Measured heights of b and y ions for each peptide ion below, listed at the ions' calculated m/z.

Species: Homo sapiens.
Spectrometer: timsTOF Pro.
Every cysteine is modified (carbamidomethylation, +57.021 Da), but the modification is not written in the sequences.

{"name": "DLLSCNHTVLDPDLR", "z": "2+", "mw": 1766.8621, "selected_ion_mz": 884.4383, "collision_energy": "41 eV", "masses": [500.283, 288.203, 703.308, 941.415, 827.462, 1268.594, 615.310, 728.394, 928.510, 840.367, 1040.483], "heights": [100, 40, 30, 28, 24, 22, 22, 18, 7, 6, 5], "assignment": ["y4", "y2", "b6", "b8", "y7", "b11", "y5", "y6", "y8", "b7", "b9"]}

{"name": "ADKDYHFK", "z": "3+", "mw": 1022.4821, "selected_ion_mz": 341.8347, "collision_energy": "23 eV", "masses": [476.730, 430.193, 594.303, 431.240, 709.330, 419.216, 294.181], "heights": [100, 92, 89, 68, 65, 60, 54], "assignment": ["y7^2", "b4", "y4", "y3", "y5", "y6^2", "y2"]}

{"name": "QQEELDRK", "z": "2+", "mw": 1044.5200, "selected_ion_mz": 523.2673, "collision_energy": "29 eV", "masses": [418.241, 531.325, 515.210, 917.469, 303.214, 789.410, 660.367, 386.167, 628.294], "heights": [100, 74, 42, 40, 30, 26, 10, 9, 9], "assignment": ["y3", "y4", "b4", "y7", "y2", "y6", "y5", "b3", "b5"]}

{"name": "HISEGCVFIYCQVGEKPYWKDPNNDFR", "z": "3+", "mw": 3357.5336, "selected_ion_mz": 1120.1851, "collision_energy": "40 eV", "masses": [251.150, 684.277, 783.345, 1002.969, 322.187, 467.225, 762.353], "heights": [100, 61, 55, 34, 16, 15, 15], "assignment": ["b2", "b6", "b7", "b17^2", "y2", "b4", "y6"]}

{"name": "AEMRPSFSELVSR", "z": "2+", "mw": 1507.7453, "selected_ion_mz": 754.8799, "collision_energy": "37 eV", "masses": [474.303, 690.378, 488.229, 1035.456, 1021.531, 1148.541, 819.382, 672.313, 585.281, 924.479, 1247.609], "heights": [100, 84, 74, 62, 39, 21, 14, 13, 10, 9, 9], "assignment": ["y4", "y6", "b4", "b9", "y9", "b10", "b7", "b6", "b5", "y8", "b11"]}

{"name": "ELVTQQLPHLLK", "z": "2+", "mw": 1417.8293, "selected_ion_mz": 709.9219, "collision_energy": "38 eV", "masses": [607.393, 848.535, 720.477, 373.281, 976.594, 243.134, 510.340, 260.197, 1077.641, 342.202, 812.451, 699.367, 1176.710, 443.250, 571.309, 1272.731, 1159.647, 1046.563], "heights": [100, 27, 24, 23, 19, 19, 15, 14, 14, 13, 12, 11, 7, 7, 6, 5, 1, 1], "assignment": ["y5", "y7", "y6", "y3", "y8", "b2", "y4", "y2", "y9", "b3", "b7", "b6", "y10", "b4", "b5", "b11", "b10", "b9"]}

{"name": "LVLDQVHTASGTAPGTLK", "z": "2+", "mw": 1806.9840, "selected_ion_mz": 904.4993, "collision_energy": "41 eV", "masses": [260.197, 1239.669, 668.398, 831.457, 515.319, 1140.601, 744.425, 805.457, 977.541, 687.404, 569.329, 326.244, 586.356, 906.504, 1003.542, 1121.595, 902.494, 1293.680], "heights": [100, 63, 62, 62, 61, 55, 53, 45, 37, 32, 28, 24, 24, 24, 23, 22, 11, 11], "assignment": ["y2", "y13", "b6", "y9", "y5", "y12", "y8", "b7", "b9", "y7", "b5", "b3", "y6", "b8", "y11", "b11", "y10", "b13"]}

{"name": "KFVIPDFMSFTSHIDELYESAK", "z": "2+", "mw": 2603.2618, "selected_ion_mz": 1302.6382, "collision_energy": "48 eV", "masses": [488.323, 305.182, 700.403, 375.239, 1313.660, 1204.584, 839.415, 954.441, 434.225, 1650.835], "heights": [100, 95, 87, 56, 55, 37, 35, 18, 16, 16], "assignment": ["b4", "y3", "b6", "b3", "b11", "y10", "y7", "y8", "y4", "b14"]}

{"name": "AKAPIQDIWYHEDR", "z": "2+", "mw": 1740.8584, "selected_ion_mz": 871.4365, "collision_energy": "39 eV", "masses": [1261.560, 556.247, 1018.474, 724.399, 719.311], "heights": [100, 96, 48, 46, 23], "assignment": ["y9", "y4", "y7", "b7", "y5"]}

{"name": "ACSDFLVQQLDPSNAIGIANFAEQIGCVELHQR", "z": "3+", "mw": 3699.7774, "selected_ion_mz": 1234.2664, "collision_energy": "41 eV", "masses": [720.357, 620.317, 581.202, 998.484, 694.286, 1504.256, 1390.693, 684.838, 1270.122, 850.912, 1326.664, 921.413, 793.355, 1162.556, 1239.626, 1049.472], "heights": [100, 81, 79, 78, 74, 60, 57, 48, 48, 38, 38, 24, 22, 21, 19, 17], "assignment": ["y12^2", "y10^2", "b5", "y8", "b6", "y27^2", "y25^2", "y11^2", "y23^2", "y14^2", "y24^2", "b8", "b7", "b10", "y10", "b9"]}

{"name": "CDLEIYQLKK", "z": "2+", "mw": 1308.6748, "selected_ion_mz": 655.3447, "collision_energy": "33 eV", "masses": [679.414, 275.208, 518.192, 792.498, 388.292, 389.149, 516.350, 921.540, 1034.625, 794.339, 276.065, 631.276], "heights": [100, 65, 54, 54, 46, 45, 35, 32, 30, 25, 9, 9], "assignment": ["y5", "y2", "b4", "y6", "y3", "b3", "y4", "y7", "y8", "b6", "b2", "b5"]}

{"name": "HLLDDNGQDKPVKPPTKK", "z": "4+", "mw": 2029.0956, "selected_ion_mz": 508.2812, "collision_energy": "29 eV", "masses": [383.180, 511.840, 570.361, 833.942, 285.684, 594.288, 447.792, 765.353, 698.456, 708.331, 240.134, 251.150, 376.255, 568.770, 1008.438, 479.261, 473.308, 1136.533, 894.577, 617.297, 893.411, 364.234], "heights": [100, 87, 81, 80, 78, 71, 69, 68, 64, 63, 49, 47, 44, 44, 44, 41, 40, 29, 26, 22, 22, 10], "assignment": ["b7^2", "y9^2", "y5", "y15^2", "y5^2", "b5", "y8^2", "b7", "y6", "b6", "b4^2", "b2", "y3", "b10^2", "b9", "b4", "y4", "b10", "y8", "b11^2", "b8", "b3"]}

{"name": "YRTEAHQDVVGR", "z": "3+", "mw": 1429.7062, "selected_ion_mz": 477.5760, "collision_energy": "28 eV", "masses": [545.304, 550.262, 673.363, 621.299, 441.233, 550.760, 430.277, 758.358, 501.225, 331.209, 443.712, 379.683, 556.278, 320.172, 337.185, 232.140, 405.714], "heights": [100, 60, 54, 52, 47, 43, 31, 25, 23, 23, 22, 21, 19, 19, 18, 13, 12], "assignment": ["y5", "b4", "y6", "b5", "y8^2", "b9^2", "y4", "b6", "b8^2", "y3", "b7^2", "b6^2", "y10^2", "b2", "y6^2", "y2", "y7^2"]}